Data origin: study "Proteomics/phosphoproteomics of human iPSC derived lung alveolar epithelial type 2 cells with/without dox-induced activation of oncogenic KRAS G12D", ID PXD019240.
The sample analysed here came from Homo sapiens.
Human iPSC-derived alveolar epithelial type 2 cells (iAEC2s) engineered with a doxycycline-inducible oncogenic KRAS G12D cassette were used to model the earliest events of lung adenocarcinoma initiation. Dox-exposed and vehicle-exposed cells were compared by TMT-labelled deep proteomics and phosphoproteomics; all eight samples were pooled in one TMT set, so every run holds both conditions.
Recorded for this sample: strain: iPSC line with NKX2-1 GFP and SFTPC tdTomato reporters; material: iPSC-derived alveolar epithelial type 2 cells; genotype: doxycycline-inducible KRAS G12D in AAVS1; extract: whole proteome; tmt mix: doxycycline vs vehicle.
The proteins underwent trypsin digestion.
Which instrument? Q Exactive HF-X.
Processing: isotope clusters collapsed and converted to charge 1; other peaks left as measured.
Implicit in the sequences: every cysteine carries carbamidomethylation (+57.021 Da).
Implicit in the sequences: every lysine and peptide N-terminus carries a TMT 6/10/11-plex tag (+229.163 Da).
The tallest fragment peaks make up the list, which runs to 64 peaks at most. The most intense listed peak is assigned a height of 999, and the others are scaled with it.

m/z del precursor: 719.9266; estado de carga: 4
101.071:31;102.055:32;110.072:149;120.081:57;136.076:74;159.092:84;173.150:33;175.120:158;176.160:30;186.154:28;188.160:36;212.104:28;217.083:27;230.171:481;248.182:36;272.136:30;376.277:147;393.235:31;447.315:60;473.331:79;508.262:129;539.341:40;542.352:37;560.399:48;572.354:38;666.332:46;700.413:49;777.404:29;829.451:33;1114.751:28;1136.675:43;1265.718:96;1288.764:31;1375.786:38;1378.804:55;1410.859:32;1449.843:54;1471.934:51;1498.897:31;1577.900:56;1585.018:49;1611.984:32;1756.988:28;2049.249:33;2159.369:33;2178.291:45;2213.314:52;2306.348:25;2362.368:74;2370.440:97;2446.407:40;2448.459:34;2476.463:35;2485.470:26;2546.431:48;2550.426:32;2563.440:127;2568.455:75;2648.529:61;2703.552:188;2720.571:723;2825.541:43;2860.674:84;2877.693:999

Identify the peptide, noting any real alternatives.
YDASLKELAQLKEQGLLNR
Estimated confidence: 0.99

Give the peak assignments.
* 230.171 = intact tag
* 175.120 = y1
* 508.262 = b2
* 1265.718 = b7
* 2362.368 = b15
* 136.076 = immonium Y
* 1577.900 = b10
* 1378.804 = b8
* 1449.843 = b9
* 700.413 = y6
* 666.332 = b4
* 1136.675 = b6
* 572.354 = y5
* 829.451 = y7
* 1611.984 = y12
* 102.055 = immonium E
* 101.071 = immonium Q
* 393.235 = b1
* 1498.897 = y11
* 272.136 = y2-NH3